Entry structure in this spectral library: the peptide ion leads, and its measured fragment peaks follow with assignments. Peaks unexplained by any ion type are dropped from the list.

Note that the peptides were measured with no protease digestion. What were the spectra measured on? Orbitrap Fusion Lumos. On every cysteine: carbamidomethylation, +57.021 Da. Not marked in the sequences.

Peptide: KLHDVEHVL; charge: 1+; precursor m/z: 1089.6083
110.07|35 = immonium H, 209.14|7 = int(HV-28), 237.13|13 = int(HV), 249.10|7 = int(EH-18), 253.09|24 = int(HD), 267.11|11 = int(EH),
352.16|21 = int(HDV), 366.18|28 = int(LHD), 368.23|20 = y3, 379.24|11 = b3, 465.24|16 = int(LHDV), 476.26|17 = b4-18,
481.20|47 = int(HDVE), 494.27|36 = b4, 565.34|21 = a5, 575.33|10 = b5-18, 593.34|41 = b5, 596.34|13 = y5,
694.39|15 = a6, 704.37|15 = b6-18, 711.37|16 = y6, 722.38|67 = b6, 830.41|9 = y7-18, 831.45|62 = a7,
841.43|13 = b7-18, 848.43|32 = y7, 859.44|100 = b7, 930.51|49 = a8, 958.51|96 = b8, 1071.59|28 = p-18
Est. probability: 0.99

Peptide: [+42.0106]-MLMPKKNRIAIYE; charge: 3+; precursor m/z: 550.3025
102.06|9 = immonium E, 104.05|9 = immonium M, 130.05|13 = y1-18, 136.07|59 = immonium Y, 146.06|10 = a1, 148.06|30 = y1,
174.06|7 = b1, 217.14|6 = int(LM-28), 226.15|8 = int(PK), 245.13|5 = int(LM), 287.14|31 = b2, 293.11|7 = y2-18,
311.12|23 = y2, 860.47|7 = y7-18, 1006.57|5 = y8, 1197.69|11 = a10, 1225.69|57 = b10, 1231.71|69 = y10,
1310.78|27 = a11, 1338.77|100 = b11, 1362.76|21 = y11, 1473.84|15 = a12, 1475.83|35 = y12, 1501.83|51 = b12
Est. probability: 0.99

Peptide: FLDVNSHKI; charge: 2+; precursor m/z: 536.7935
110.07|9 = immonium H, 120.08|44 = immonium F, 201.12|2 = int(LD-28), 229.12|4 = int(LD), 233.16|50 = a2, 260.20|5 = y2,
261.16|11 = b2, 266.16|4 = int(HK), 339.14|2 = int(NSH), 353.19|2 = int(SHK), 376.18|13 = b3, 397.26|5 = y3,
454.25|2 = y8-18^2, 467.23|3 = int(NSHK), 484.29|5 = y4, 528.28|3 = p-17^2, 598.33|13 = y5, 697.40|16 = y6,
794.41|6 = y7-18, 795.40|4 = y7-17, 812.42|100 = y7, 907.50|2 = y8-18, 908.49|11 = y8-17, 925.51|37 = y8,
1072.57|33 = p
Est. probability: 0.99

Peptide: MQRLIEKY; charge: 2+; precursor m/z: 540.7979
104.05|3 = immonium M, 136.07|13 = immonium Y, 182.08|20 = y1, 310.17|10 = y2, 416.21|3 = b3, 421.21|2 = y3-18,
439.22|3 = y3, 441.75|2 = b7-17^2, 450.26|4 = b7^2, 501.30|2 = a4, 529.29|8 = b4, 532.28|2 = p-17^2,
614.38|14 = a5, 642.37|27 = b5, 743.42|12 = a6, 754.39|2 = b6-17, 771.42|76 = b6, 821.49|4 = y6,
899.51|20 = b7, 949.54|4 = y7, 1080.58|100 = p
Est. probability: 0.99